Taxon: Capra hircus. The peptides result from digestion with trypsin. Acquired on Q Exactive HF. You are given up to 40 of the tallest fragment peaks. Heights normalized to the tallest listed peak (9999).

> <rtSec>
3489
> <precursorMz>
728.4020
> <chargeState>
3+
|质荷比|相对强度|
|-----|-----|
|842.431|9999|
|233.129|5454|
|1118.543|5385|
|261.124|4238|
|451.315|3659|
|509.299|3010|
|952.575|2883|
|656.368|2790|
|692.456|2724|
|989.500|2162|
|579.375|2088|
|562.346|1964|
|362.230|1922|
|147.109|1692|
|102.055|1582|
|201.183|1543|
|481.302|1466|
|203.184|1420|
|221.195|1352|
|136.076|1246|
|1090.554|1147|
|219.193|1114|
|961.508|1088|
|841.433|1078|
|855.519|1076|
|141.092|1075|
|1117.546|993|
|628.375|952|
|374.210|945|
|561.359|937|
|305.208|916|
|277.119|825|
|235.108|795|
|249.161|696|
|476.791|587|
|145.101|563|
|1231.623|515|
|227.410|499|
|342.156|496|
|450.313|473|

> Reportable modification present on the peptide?
Yes - an iTRAQ 8-plex tag on the N-terminus and an iTRAQ 8-plex tag on K13.

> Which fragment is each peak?
102.06,imm(E)
136.08,imm(Y)
233.13,internal PY-CO
261.12,internal PY
277.12,internal FE
362.23,b1
451.32,y1
476.79,y5(2+)
481.30,a2
509.30,b2
561.36,y2-H2O
562.35,y2-NH3
579.38,y2
628.38,a3
656.37,b3
692.46,y3
842.43,b5
855.52,y4
952.58,y5
961.51,a6
989.50,b6
1118.54,b7
1231.62,b8

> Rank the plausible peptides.
(itraq8)-GFFADFEIPYLQK(itraq8)
Match confidence: secure

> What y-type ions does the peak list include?
y1, y2, y3, y4 and y5.

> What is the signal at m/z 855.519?
For m/z 855.519, the assignment is y4: the last 4 residues (YLQK), charge 1+.